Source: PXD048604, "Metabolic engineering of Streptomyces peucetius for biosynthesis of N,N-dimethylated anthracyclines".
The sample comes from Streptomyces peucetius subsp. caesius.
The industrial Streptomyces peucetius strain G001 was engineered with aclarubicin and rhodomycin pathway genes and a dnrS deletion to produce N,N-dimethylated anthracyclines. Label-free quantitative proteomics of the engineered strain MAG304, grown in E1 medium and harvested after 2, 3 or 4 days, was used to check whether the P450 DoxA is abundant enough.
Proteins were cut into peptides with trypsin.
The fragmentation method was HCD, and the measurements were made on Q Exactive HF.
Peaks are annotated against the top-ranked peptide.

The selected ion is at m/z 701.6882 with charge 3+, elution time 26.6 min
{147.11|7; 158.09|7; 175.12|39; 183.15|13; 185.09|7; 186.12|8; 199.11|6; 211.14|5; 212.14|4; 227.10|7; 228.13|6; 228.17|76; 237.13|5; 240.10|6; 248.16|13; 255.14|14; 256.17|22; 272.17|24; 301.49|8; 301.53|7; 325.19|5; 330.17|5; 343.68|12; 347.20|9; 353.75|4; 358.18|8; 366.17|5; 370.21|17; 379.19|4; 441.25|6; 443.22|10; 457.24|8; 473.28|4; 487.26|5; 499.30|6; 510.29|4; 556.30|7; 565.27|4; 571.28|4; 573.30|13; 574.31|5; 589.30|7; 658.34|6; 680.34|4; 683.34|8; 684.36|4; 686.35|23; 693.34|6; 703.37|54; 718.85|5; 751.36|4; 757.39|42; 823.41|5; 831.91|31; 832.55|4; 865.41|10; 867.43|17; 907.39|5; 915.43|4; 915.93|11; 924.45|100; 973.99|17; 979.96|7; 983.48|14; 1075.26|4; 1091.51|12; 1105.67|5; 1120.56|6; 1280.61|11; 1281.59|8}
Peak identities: [(158.09, "y1-NH3"), (175.12, "y1"), (185.09, "PS internal"), (199.11, "PE-CO internal"), (227.10, "PE internal"), (228.17, "a2"), (256.17, "b2"), (330.17, "y3-NH3"), (347.20, "y3"), (370.21, "b3"), (379.19, "y7++"), (441.25, "b4"), (487.26, "b9-H2O++"), (573.30, "y5"), (680.34, "PERPAE internal"), (718.85, "y13++"), (757.39, "y7"), (823.41, "y15-NH3++"), (831.91, "y15++"), (867.43, "y16++"), (915.43, "y17-H2O++"), (915.93, "y17-NH3++"), (924.45, "y17++"), (973.99, "y18++"), (983.48, "y9"), (1120.56, "b10"), (1280.61, "y12")]
Rank 1: (cam)-VVNAPERPAEPEPSPEATR (prob. 80%)
Measured neutral mass: 2102.043 Da